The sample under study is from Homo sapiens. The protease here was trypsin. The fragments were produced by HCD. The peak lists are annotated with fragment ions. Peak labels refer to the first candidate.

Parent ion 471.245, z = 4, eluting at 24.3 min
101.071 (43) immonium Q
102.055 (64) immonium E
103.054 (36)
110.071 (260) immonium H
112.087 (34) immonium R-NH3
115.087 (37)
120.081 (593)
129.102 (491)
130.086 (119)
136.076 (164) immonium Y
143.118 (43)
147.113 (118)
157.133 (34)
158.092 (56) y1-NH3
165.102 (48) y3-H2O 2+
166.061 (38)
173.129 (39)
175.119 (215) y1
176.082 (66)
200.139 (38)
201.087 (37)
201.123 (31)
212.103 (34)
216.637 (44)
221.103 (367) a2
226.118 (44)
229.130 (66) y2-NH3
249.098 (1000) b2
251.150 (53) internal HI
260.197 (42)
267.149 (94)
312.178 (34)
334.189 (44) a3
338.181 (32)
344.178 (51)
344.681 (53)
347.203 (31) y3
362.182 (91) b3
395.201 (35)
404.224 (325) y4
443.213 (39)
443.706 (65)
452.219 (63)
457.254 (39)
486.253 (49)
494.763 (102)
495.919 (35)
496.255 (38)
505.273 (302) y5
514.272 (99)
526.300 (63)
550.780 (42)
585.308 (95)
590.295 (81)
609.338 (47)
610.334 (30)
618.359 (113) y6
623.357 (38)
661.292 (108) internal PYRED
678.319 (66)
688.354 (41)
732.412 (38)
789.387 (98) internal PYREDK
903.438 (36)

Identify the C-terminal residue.
The residue is arginine (R).

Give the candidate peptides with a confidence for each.
[Gln->pyro-Glu]-QHIPYREDKNLTGTAR (99%)

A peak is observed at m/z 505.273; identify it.
Peak m/z 505.273 -> y5: the last 5 residues (TGTAR), charge 1+.

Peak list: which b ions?
b2 and b3.

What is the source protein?
Casein kinase I isoform alpha (CSNK1A1, P48729), residues 171 to 186.

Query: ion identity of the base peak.
For m/z 249.098, the assignment is b2: the first 2 residues (QH), charge 1+.